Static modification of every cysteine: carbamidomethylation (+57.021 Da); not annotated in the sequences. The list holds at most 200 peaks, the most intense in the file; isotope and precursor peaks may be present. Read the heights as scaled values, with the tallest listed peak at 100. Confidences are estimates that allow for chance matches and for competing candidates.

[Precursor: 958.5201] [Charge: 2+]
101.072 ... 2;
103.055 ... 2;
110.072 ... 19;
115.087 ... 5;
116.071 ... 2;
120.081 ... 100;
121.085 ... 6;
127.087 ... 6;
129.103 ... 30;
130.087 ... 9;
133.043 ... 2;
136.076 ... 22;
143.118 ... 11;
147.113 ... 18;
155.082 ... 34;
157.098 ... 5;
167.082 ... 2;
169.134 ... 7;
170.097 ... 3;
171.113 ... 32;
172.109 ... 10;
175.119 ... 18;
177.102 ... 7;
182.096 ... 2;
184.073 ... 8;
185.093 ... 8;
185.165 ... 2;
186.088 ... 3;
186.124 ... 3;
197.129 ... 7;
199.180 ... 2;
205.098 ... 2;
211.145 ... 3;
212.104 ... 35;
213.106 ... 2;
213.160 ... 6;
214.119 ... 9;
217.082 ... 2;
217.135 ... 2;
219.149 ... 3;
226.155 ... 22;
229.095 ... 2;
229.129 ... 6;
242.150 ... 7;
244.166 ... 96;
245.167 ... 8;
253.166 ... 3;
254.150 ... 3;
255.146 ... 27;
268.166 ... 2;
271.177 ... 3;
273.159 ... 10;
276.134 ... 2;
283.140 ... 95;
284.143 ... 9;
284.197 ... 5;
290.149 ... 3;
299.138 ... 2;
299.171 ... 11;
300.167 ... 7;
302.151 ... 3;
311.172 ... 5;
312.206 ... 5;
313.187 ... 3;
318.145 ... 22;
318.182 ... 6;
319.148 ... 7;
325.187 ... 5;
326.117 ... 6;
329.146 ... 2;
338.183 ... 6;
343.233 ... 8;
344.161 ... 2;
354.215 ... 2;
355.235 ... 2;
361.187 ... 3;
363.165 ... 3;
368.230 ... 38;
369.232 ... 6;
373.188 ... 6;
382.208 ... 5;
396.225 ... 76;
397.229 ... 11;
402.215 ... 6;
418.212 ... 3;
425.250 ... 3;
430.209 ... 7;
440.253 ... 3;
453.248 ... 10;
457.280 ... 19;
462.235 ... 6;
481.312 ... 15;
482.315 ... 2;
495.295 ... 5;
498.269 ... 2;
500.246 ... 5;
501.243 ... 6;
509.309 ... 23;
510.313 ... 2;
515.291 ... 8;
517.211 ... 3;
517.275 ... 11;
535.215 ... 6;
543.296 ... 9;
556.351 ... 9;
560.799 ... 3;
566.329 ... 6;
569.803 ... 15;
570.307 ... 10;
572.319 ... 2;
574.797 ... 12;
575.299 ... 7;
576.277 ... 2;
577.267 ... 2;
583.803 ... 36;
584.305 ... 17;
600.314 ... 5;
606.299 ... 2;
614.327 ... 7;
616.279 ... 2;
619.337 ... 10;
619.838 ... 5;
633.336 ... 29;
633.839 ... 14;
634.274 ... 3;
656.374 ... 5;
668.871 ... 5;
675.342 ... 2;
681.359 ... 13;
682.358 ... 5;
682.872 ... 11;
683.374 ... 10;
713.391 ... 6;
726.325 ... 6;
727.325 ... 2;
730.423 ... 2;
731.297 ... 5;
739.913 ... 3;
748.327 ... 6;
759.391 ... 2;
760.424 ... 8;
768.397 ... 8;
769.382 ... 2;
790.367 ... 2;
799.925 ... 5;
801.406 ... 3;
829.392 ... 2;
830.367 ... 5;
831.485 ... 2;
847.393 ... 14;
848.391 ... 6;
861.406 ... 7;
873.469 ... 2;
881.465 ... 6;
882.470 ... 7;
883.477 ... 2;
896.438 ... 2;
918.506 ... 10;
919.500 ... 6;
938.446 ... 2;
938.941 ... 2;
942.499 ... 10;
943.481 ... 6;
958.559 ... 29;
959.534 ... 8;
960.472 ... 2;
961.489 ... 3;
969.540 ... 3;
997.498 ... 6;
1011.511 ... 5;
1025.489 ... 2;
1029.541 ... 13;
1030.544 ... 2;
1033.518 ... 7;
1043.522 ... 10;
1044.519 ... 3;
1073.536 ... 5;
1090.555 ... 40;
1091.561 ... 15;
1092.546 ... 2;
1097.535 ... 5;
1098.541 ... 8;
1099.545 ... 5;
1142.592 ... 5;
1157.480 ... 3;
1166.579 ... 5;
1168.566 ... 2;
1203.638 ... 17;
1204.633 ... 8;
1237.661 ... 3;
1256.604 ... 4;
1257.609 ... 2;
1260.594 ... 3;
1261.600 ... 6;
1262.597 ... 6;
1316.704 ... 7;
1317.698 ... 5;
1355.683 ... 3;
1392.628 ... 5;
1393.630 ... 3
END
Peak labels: 120.081 immonium F, 121.085 immonium F 13C, 129.103 y1-H2O, 130.087 y1-NH3, 143.118 a2, 147.113 y1, 171.113 b2, 186.088 GGA internal, 212.104 PGG internal, 213.106 PGG internal 13C, 226.155 y2-H2O, 242.150 GAL internal, 244.166 y2, 245.167 y2 13C, 276.134 AGF internal, 283.140 PGGA internal, 284.143 PGGA internal 13C, 284.197 LIG internal, 299.171 GGAL internal, 300.167 b3-H2O, 302.151 FPG internal, 311.172 NVP internal, 313.187 VNV internal, 318.182 b3, 343.233 y3, 355.235 GALI internal, 361.187 FVN internal, 363.165 SAGF internal, 373.188 AFPG internal, 396.225 PGGAL internal, 397.229 PGGAL internal 13C, 418.212 GFVN internal, 440.253 y4-NH3, 457.280 y4, 509.309 PGGALI internal, 510.313 PGGALI internal 13C, 517.275 y10++, 556.351 y5, 572.319 a7, 600.314 b7, 713.391 b8, 760.424 y7, 799.925 y17++, 831.485 y8, 873.469 y18++, 918.506 y9, 1033.518 y10, 1073.536 y11-NH3, 1090.555 y11, 1091.561 y11 13C, 1203.638 y12, 1204.633 y12 13C, 1316.704 y13, 1317.698 y13 13C
Interpretation: VAFPGGALIGDSAGFVNVPK
Confidence in the match: almost certain
PTMs: none | Molecular formula: C89H138N22O25 | Calculated monoisotopic mass: 1915.0203 Da | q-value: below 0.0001 | Protein: Electron transfer flavoprotein-ubiquinone oxidoreductase (NCU04768, Q7S640) | Protein positions: 407-426 | Taxon: Neurospora crassa | Observed mass: 1915.026 Da

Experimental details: Organism(s): Neurospora crassa. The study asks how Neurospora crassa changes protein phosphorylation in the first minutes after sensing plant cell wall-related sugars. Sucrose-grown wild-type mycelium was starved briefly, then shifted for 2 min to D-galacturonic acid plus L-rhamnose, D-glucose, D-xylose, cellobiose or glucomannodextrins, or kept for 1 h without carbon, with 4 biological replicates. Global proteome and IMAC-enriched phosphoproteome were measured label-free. Conditions of this sample: strain: FGSC 2489; genotype: wild type; medium: Vogel's salts, pre-grown on 2% sucrose; treatment: D-galacturonic acid + L-rhamnose; dose: 1 mM each; time: 2 minute. The enzyme used for digestion was trypsin. Run on Q Exactive.